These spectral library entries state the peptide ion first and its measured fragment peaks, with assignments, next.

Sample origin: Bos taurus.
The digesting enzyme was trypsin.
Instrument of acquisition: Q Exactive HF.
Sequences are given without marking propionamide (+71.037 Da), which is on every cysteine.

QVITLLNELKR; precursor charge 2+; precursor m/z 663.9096
101.071 <7> (a(1)+)
136.076 <35>
159.092 <8>
175.119 <32> (y(1)+)
182.129 <30>
183.113 <32>
187.144 <9> (internal IT-CO)
200.140 <100> (a(2)+)
210.124 <42> (b(2)-H2O+)
211.108 <8> (b(2)-NH3+)
215.139 <14> (internal IT)
228.135 <70> (b(2)+)
296.197 <7>
303.214 <10> (y(2)+)
323.208 <20> (b(3)-H2O+)
324.193 <18> (b(3)-NH3+)
341.219 <16> (b(3)+)
405.728 <8>
407.229 <31>
416.298 <10> (y(3)+)
424.256 <12> (b(4)-H2O+)
425.240 <27> (b(4)-NH3+)
442.267 <7> (b(4)+)
443.280 <7> (y(7)++)
493.804 <27> (y(8)++)
520.313 <16>
537.340 <7> (b(5)-H2O+)
545.344 <8> (y(4)+)
550.347 <24> (y(9)++)
646.399 <10>
653.246 <10>
654.904 <88> (precursor-H2O++)
655.400 <89> (precursor-NH3++)
659.385 <48> (y(5)+)
675.385 <7>
755.451 <7>
772.468 <76> (y(6)+)
885.552 <47> (y(7)+)
986.599 <95> (y(8)+)
1099.684 <92> (y(9)+)
Conf.: 99%

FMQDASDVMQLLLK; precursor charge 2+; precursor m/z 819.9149
120.081 <72> (imm(F))
129.102 <19> (y(1)-H2O+)
130.086 <12> (y(1)-NH3+)
136.076 <21>
147.113 <34> (y(1)+)
159.092 <10>
173.129 <11>
175.120 <16>
185.165 <17>
203.118 <90>
242.150 <10> (internal QL)
244.093 <30> (internal QD)
251.121 <100> (a(2)+)
260.107 <24> (internal MQ)
260.197 <30> (y(2)+)
279.116 <33> (b(2)+)
315.130 <16> (internal QDA)
373.189 <11> (internal MQL)
373.280 <26> (y(3)+)
375.133 <11> (internal MQD)
407.173 <12> (b(3)+)
486.364 <17> (y(4)+)
500.163 <12>
522.202 <14> (b(4)+)
599.230 <12>
614.428 <17> (y(5)+)
671.853 <32> (y(12)-H2O++)
745.469 <41> (y(6)+)
791.418 <15>
794.411 <15>
844.533 <20> (y(7)+)
959.563 <27> (y(8)+)
960.552 <11>
1022.530 <15>
1046.593 <49> (y(9)+)
1117.625 <27> (y(10)+)
1232.652 <40> (y(11)+)
1233.671 <23>
1343.684 <14> (y(12)-NH3+)
1360.712 <17> (y(12)+)
Conf.: 99%